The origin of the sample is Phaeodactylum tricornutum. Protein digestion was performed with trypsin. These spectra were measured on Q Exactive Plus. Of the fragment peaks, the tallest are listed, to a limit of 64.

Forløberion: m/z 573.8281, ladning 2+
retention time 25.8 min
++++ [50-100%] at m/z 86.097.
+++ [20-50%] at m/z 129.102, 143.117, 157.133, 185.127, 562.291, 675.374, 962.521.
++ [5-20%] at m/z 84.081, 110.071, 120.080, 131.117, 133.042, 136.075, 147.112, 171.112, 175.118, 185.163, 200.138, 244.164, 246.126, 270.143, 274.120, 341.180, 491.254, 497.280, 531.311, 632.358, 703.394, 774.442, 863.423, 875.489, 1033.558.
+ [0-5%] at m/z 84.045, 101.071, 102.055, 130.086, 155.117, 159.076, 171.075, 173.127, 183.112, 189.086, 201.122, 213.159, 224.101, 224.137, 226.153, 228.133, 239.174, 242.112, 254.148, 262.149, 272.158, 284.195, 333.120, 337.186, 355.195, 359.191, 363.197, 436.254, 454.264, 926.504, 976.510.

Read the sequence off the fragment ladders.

Precursor m/z 573.8281 at 2+ works out to 1145.642 Da neutral mass.

From a start of water plus a proton (19.018), the y ions read from the C-terminal end:
y1 175.118: +156.100 = R
y2 262.149: +87.031 = S
y3 363.197: +101.048 = T
y4 491.254: +128.057 = Q
y5 562.291: +71.037 = A
y6 675.374: +113.083 = L/I
y7 774.442: +99.068 = V
y8 875.489: +101.047 = T
y9 962.521: +87.032 = S
y10 1033.558: +71.037 = A
Taking the last y ion from MH+ leaves 113.09 = L/I

b ladder, starting at 1.007 for a proton, read from the N-terminus:
b2 185.127: +184.120 = a mass that would fit A + L/I
b3 272.158: +87.031 = S

The matched sequence, IASTVLAQTSR, has a theoretical mass of 1145.640 Da. Telling L from I takes more than these masses.

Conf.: 0.99
Peaks accounted for: 86.097 immonium L/I | 675.374 y6 | 185.127 b2 | 962.521 y9 | 562.291 y5 | 157.133 a2 | 244.164 a3 | 774.442 y7 | 1033.558 y10 | 175.118 y1 | 875.489 y8 | 491.254 y4 | 185.163 internal-VL-28 | 355.195 b4-18 | 84.045 immonium Q-17 | 213.159 internal-VL | 171.075 internal-ST-18 | 183.112 internal-TV-18 | 101.071 immonium Q | 254.148 b3-18 | 173.127 internal-TV-28 | 159.076 internal-AS | 284.195 internal-VLA | 363.197 y3 | 201.122 internal-TV | 272.158 b3 | 359.191 internal-ASTV | 189.086 internal-ST | 262.149 y2 | 454.264 b5-18